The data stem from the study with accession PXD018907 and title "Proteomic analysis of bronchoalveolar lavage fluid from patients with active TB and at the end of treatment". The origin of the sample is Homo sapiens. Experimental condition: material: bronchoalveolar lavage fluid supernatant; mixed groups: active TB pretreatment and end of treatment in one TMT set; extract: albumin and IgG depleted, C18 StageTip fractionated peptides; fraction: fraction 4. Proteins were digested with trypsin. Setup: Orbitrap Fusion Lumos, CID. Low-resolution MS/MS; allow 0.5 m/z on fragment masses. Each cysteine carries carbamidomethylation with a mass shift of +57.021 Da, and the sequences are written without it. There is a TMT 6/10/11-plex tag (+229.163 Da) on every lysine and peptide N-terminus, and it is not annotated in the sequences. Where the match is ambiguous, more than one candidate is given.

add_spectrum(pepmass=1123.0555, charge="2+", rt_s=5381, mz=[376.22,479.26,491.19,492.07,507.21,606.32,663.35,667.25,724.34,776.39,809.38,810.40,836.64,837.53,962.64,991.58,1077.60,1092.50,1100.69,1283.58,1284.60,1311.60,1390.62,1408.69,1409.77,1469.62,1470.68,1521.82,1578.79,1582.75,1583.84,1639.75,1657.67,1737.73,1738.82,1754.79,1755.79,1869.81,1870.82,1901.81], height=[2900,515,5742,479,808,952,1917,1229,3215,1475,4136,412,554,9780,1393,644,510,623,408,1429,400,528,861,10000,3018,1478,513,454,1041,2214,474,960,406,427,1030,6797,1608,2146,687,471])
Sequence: NYCGLPGEYWLGN(deam)DK
Certainty: 99%
PTMs: deamidation on N13
Molecular formula: C96[13C]8H151N21[15N]2O30S
Cleavages seen: 13 of 14
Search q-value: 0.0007
Protein match: Fibrinogen beta chain (FGB, P02675)
Taxon: Homo sapiens
Order not shown by the fragments: E8-Y9
Labelled peaks: 1408.69 = y_10, 837.53 = b_5, 1754.79 = b_13, 491.19 = y_2, 809.38 = a_5, 724.34 = b_4, 1409.77 = y_10 isotope, 376.22 = y_1, 1582.75 = b_11, 1869.81 = b_14, 663.35 = y_4, 1755.79 = b_13 isotope, 1469.62 = b_10, 776.39 = y_5, 1283.58 = b_9, 962.64 = y_6, 667.25 = b_3, 1578.79 = y_12, 1738.82 = y_13, 1639.75 = b_12, 606.32 = y_3, 1390.62 = y_10-H2O, 507.21 = b_2, 1870.82 = b_14 isotope, 991.58 = b_7, 1092.50 = a_8, 1311.60 = y_9, 479.26 = a_2, 1470.68 = b_10 isotope, 492.07 = y_2 isotope, 1583.84 = b_11 isotope, 1901.81 = y_14, 1521.82 = y_11, 1737.73 = b_13-NH3, 1284.60 = b_9 isotope